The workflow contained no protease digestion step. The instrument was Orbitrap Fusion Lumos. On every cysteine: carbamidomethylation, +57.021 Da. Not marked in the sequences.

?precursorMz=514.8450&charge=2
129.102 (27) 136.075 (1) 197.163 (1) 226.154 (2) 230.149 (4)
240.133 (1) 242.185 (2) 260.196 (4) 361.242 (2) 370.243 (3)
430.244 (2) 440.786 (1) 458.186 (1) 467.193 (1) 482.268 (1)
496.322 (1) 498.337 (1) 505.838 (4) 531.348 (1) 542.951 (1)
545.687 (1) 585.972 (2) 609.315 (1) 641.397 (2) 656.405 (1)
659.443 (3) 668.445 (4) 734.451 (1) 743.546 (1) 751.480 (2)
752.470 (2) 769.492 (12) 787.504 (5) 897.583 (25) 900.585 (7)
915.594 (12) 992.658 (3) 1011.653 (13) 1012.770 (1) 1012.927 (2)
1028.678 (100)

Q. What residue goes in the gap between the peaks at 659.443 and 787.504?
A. The gap comes to 128.061. The residue that fits is glutamine (Q), residue mass 128.059.

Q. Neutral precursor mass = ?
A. Multiplying (m/z − 1.00728) by 2 gives a neutral mass of 1027.675 Da.

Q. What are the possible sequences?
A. KLQKAVTKL
Estimated confidence: confident
Could also be: none in contention

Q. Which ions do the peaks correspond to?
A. b2 (242.185), y2 (260.196), y3 (361.242), b3 (370.243), b8-NH3++ (440.786), b4 (498.337), precursor-H2O++ (505.838), y5 (531.348), y6 (659.443), b6 (668.445), b7-H2O (751.480), b7-NH3 (752.470), b7 (769.492), y7 (787.504), b8 (897.583), y8 (900.585), precursor (1028.678)

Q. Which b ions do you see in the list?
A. b2, b3, b4, b6, b7 and b8.

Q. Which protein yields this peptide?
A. E3 ubiquitin-protein ligase TRIM38 (TRIM38, O00635, Homo sapiens), residues 139 to 147.

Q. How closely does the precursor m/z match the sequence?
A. Theoretical m/z 514.8450; mass error +0.1 ppm.

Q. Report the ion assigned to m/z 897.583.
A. mz=897.583; ion=b8; description=the first 8 residues (KLQKAVTK), charge 1+